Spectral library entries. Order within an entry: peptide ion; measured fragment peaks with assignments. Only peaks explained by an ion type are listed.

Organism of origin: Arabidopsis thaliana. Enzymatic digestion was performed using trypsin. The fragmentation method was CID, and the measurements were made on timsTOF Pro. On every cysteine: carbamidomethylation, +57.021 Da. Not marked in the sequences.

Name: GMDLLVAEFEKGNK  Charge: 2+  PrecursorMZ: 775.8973
1) 261.16;4 [y2]
2) 304.11;30 [b3]
3) 318.19;4 [y3]
4) 389.19;9 [a4]
5) 417.19;20 [b4]
6) 446.28;5 [y4]
7) 502.28;7 [y9-H2O++]
8) 530.27;23 [b5]
9) 629.34;4 [b6]
10) 722.39;4 [y6]
11) 851.44;14 [y7]
12) 922.48;18 [y8]
13) 1021.55;29 [y9]
14) 1134.64;27 [y10]
15) 1550.81;100 [precursor]
Estimated confidence: almost certain

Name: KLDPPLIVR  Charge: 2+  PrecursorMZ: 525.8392
1) 339.20;3 [b3-H2O]
2) 347.74;3 [y6++]
3) 357.22;9 [b3]
4) 405.25;3 [y7++]
5) 597.41;5 [y5]
6) 677.45;7 [y6-NH3]
7) 694.47;100 [y6]
8) 809.49;9 [y7]
9) 922.57;11 [y8]
10) 1050.68;54 [precursor]
Estimated confidence: almost certain